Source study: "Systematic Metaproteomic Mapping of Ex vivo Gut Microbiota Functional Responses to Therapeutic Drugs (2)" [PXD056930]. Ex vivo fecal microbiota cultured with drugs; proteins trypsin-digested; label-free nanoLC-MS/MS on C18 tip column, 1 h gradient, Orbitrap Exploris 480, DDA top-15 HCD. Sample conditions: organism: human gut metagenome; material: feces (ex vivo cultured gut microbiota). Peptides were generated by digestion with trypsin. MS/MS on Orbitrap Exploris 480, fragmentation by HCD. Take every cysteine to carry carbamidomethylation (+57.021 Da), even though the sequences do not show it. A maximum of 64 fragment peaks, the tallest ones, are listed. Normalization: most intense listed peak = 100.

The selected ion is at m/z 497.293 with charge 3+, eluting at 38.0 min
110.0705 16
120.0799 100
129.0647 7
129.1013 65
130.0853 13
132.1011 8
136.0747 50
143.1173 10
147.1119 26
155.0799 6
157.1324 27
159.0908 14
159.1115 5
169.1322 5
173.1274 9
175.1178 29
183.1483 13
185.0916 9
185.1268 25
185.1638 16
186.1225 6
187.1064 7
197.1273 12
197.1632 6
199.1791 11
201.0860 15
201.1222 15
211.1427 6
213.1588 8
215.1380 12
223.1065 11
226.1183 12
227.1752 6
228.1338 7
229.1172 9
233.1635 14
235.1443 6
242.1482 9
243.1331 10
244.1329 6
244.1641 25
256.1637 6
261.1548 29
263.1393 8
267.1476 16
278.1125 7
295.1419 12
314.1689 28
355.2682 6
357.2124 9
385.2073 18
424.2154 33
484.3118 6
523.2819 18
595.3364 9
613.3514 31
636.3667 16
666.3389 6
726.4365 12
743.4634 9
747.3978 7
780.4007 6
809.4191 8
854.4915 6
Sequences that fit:
- KLIEELQLVYNK | firm, 99%
Share of listed intensity explained: 34%
Bond coverage: 9 of 11
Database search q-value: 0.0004
Order taken from the database: K1-I3
Identified fragments:
110.0705 16 ?
120.0799 100 ?
129.0647 7 ?
129.1013 65 y1-H2O
130.0853 13 y1-NH3
132.1011 8 ?
136.0747 50 imm. Y
143.1173 10 ?
147.1119 26 y1
155.0799 6 ?
157.1324 27 ?
159.0908 14 ?
159.1115 5 ?
169.1322 5 b3-H2O++
173.1274 9 ?
175.1178 29 ?
183.1483 13 ?
185.0916 9 ?
185.1268 25 ?
185.1638 16 ?
186.1225 6 ?
187.1064 7 ?
197.1273 12 ?
197.1632 6 ?
199.1791 11 ?
201.0860 15 ?
201.1222 15 ?
211.1427 6 ?
213.1588 8 ?
215.1380 12 ?
223.1065 11 ?
226.1183 12 ?
227.1752 6 ?
228.1338 7 ?
229.1172 9 ?
233.1635 14 ?
235.1443 6 ?
242.1482 9 ?
243.1331 10 ?
244.1329 6 ?
244.1641 25 ?
256.1637 6 ?
261.1548 29 y2
263.1393 8 ?
267.1476 16 ?
278.1125 7 ?
295.1419 12 ?
314.1689 28 ?
355.2682 6 b3
357.2124 9 ?
385.2073 18 ?
424.2154 33 y3
484.3118 6 b4
523.2819 18 y4
595.3364 9 b5-H2O
613.3514 31 b5
636.3667 16 y5
666.3389 6 ?
726.4365 12 b6
743.4634 9 ?
747.3978 7 y6-NH3
780.4007 6 ?
809.4191 8 ?
854.4915 6 b7